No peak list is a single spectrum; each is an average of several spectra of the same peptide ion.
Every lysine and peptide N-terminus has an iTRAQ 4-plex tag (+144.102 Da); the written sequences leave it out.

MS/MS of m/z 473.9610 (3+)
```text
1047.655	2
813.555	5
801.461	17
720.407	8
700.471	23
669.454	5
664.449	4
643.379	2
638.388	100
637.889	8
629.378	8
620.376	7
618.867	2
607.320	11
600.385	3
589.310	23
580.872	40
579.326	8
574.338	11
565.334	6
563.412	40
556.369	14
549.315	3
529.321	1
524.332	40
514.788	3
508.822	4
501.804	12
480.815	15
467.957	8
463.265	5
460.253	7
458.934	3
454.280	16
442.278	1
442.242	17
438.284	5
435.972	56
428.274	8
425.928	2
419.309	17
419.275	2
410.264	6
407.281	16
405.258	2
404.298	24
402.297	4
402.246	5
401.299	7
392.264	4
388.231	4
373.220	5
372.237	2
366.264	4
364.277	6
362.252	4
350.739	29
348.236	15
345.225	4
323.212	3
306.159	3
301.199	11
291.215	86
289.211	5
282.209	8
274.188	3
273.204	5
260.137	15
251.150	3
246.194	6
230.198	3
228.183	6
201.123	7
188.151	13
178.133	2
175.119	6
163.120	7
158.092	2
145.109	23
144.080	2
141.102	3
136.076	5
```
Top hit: DISFLHKK
Match probability: 0.99
Modifications: only the fixed ones
Molecular formula: C58[13C]9H110N15[15N]3O15
Share of listed intensity explained: 49%
Cleavages seen: 7 of 7
Ion assignments: 145.11: cleaved tag | 201.12: IS internal | 251.15: LH internal | 260.14: b1 | 273.20: y1-H2O | 274.19: y1-NH3 | 282.21: y2++ | 291.22: y1 | 345.23: a2 | 350.74: y3++ | 373.22: b2 | 407.28: y4++ | 410.26: HK internal | 442.24: b3-H2O | 460.25: b3 | 467.96: prec-H2O+++ | 480.82: y5++ | 524.33: y6++ | 563.41: y2 | 565.33: b7++ | 579.33: a4 | 580.87: y7++ | 589.31: b4-H2O | 607.32: b4 | 700.47: y3 | 720.41: b5 | 813.56: y4 | 1047.66: y6

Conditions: Species sampled: Plasmodium falciparum. Fragmentation technique: HCD.